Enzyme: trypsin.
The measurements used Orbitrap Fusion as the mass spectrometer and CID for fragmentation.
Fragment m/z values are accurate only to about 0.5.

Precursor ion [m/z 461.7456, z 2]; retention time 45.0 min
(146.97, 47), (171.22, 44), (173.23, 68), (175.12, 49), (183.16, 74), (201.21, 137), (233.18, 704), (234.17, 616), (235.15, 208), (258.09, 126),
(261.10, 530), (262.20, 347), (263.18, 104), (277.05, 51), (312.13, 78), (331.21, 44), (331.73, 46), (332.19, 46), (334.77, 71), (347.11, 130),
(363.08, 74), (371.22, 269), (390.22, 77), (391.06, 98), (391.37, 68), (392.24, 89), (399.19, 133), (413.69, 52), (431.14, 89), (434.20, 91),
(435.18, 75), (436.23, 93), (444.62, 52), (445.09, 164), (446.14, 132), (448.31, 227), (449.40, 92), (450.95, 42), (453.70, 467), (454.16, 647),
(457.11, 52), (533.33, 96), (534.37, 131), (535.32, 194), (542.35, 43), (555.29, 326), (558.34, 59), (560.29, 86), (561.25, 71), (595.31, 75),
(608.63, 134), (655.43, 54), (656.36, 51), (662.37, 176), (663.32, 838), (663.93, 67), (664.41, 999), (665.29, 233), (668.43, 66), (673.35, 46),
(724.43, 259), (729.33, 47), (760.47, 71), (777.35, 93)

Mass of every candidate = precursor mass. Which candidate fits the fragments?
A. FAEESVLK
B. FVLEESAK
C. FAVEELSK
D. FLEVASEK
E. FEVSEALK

D

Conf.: 95%
Fragment matches: 146.97 [y1] | 363.08 [y3] | 434.20 [y4] | 533.33 [y5] | 662.37 [y6] | 331.73 [y6^2+] | 261.10 [b2] | 390.22 [b3] | 560.29 [b5] | 542.35 [b5-H2O] | 233.18 [a2] | 258.09 [y2-H2O or y5-H2O^2+] | 453.70 [precursor-NH3^2+]